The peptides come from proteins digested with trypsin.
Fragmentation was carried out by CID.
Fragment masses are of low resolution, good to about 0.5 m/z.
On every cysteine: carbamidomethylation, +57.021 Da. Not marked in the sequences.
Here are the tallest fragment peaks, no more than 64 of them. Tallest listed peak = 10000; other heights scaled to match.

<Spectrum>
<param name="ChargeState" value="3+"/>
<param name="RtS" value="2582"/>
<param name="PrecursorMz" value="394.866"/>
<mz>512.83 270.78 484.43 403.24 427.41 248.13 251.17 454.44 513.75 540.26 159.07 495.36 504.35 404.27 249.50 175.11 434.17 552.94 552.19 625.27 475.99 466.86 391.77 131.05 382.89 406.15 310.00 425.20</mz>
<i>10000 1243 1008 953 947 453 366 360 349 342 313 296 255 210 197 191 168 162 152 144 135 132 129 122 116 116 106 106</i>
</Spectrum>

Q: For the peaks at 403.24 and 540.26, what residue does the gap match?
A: The spacing comes out at 137.02. That corresponds to histidine (H), residue mass 137.06.

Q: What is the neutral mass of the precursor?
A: Taking the proton mass 1.00728 off the m/z and then multiplying by 3 gives 1181.576 Da.

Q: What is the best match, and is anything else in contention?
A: GTGNAEIHLDR
Confidence: 0.99

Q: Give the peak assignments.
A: b2 at 159.07 | y4²⁺ at 270.78 | y3 at 403.24 | y3 M+1 at 404.27 | y7²⁺ at 427.41 | y8²⁺ at 484.43 | y9²⁺ at 512.83 | y4 at 540.26